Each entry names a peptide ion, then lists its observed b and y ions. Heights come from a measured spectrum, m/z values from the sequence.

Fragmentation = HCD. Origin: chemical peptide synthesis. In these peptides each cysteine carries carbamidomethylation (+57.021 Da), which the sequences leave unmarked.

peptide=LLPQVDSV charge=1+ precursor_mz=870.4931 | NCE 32
205.118	0.04 (y2)
227.175	0.03 (b2)
419.214	0.04 (y4)
452.287	0.04 (b4)
547.272	0.04 (y5)
551.355	0.04 (b5)
644.325	1.00 (y6)
757.409	0.03 (y7)

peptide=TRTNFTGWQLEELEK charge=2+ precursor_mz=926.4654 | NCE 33
147.113	0.78 (y1)
276.155	0.79 (y2)
389.239	0.69 (y3)
473.247	0.13 (b4)
482.735	0.24 (b8++)
518.282	0.50 (y4)
546.765	0.41 (b9++)
603.307	0.25 (b10++)
620.315	0.28 (b5)
647.325	0.38 (y5)
667.828	0.21 (b11++)
721.363	0.28 (b6)
732.349	0.20 (b12++)
760.409	0.27 (y6)
778.384	0.41 (b7)
888.467	0.13 (y7)
964.464	0.71 (b8)
1074.547	0.05 (y8)
1092.522	0.96 (b9)
1131.568	0.11 (y9)
1205.606	0.42 (b10)
1232.616	0.12 (y10)
1334.649	0.66 (b11)
1463.691	1.00 (b12)
1576.775	0.29 (b13)
1705.818	0.29 (b14)

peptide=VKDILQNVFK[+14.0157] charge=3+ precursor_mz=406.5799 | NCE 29
161.128	0.42 (y1)
228.171	0.11 (b2)
308.197	1.00 (y2)
325.187	0.05 (y5++)
343.198	0.23 (b3)
407.265	0.42 (y3)
438.271	0.03 (y7++)
456.282	0.46 (b4)
521.308	0.86 (y4)
559.832	0.10 (y9++)
569.366	0.20 (b5)
649.367	0.41 (y5)
697.424	0.07 (b6)
762.451	0.10 (y6)
811.467	0.07 (b7)
990.562	0.02 (y8)

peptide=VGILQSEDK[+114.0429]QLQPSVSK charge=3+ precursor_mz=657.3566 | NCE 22
147.113	0.03 (y1)
157.097	0.07 (b2)
234.145	0.15 (y2)
270.181	0.42 (b3)
323.182	0.02 (y6++)
333.213	0.03 (y3)
379.724	0.04 (y7++)
383.265	0.20 (b4)
420.245	0.02 (y4)
443.753	0.04 (y8++)
511.324	0.22 (b5)
517.298	0.99 (y5)
542.785	0.06 (b9++)
564.822	0.14 (y9++)
606.815	0.19 (b10++)
622.336	0.09 (y10++)
645.357	0.37 (y6)
663.357	0.18 (b11++)
686.857	0.10 (y11++)
727.398	0.34 (b7)
730.373	0.68 (y12++)
758.441	0.34 (y7)
794.402	0.67 (y13++)
842.425	0.13 (b8)
850.944	1.00 (y14++)
868.963	0.03 (b15++)
886.499	0.10 (y8)
907.486	0.15 (y15++)
912.479	0.02 (b16++)
935.997	0.44 (y16++)
1084.563	0.03 (b9)
1128.637	0.01 (y9)
1212.622	0.03 (b10)
1243.664	0.01 (y10)
1325.706	0.01 (b11)

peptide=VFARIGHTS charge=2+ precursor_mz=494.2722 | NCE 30
106.050	0.19 (y1)
207.098	0.46 (y2)
247.144	0.89 (b2)
318.181	0.30 (b3)
322.698	0.06 (b6++)
344.156	0.08 (y3)
371.204	0.04 (y7++)
391.227	1.00 (b7++)
401.178	0.07 (y4)
441.751	0.90 (b8++)
444.738	0.34 (y8++)
474.282	0.15 (b4)
514.262	0.10 (y5)
587.366	0.06 (b5)
644.388	0.34 (b6)
670.363	0.20 (y6)
741.400	0.75 (y7)
781.447	0.65 (b7)
882.494	0.08 (b8)
888.469	0.54 (y8)

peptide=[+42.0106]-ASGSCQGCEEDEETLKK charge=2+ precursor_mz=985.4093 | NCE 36
147.113	0.43 (y1)
201.087	0.41 (b2)
258.108	0.82 (b3)
275.208	0.99 (y2)
345.140	0.47 (b4)
388.292	0.29 (y3)
489.340	0.56 (y4)
618.382	0.32 (y5)
690.251	0.18 (b7)
747.425	0.49 (y6)
862.452	0.33 (y7)
991.494	0.42 (y8)
1120.537	0.29 (y9)
1280.568	0.18 (y10)
1337.589	1.00 (y11)

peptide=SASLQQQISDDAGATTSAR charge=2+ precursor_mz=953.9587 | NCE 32
159.076	0.08 (b2)
175.119	0.08 (y1)
246.108	0.21 (b3)
246.156	0.03 (y2)
333.188	0.09 (y3)
359.193	0.09 (b4)
434.236	0.09 (y4)
487.251	0.08 (b5)
526.236	0.01 (y11++)
535.283	0.15 (y5)
606.321	0.06 (y6)
615.310	0.08 (b6)
663.342	0.18 (y7)
734.379	0.31 (y8)
743.368	0.07 (b7)
849.406	0.26 (y9)
856.452	0.03 (b8)
964.433	0.19 (y10)
1051.465	1.00 (y11)
1164.549	0.51 (y12)
1292.608	0.34 (y13)
1420.666	0.26 (y14)
1548.725	0.09 (y15)

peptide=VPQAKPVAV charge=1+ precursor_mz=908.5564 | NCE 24
197.128	0.02 (b2)
325.187	0.05 (b3)
385.245	0.03 (y4)
396.224	0.17 (b4)
513.340	0.07 (y5)
524.319	1.00 (b5)
584.377	0.05 (y6)
621.372	0.02 (b6)
712.435	0.04 (y7)
720.440	0.15 (b7)
791.477	0.24 (b8)
809.488	0.06 (y8)

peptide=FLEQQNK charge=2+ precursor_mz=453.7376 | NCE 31
147.113	0.06 (y1)
261.160	0.46 (b2)
389.214	0.15 (y3)
517.273	0.14 (y4)
646.315	1.00 (y5)
759.400	0.46 (y6)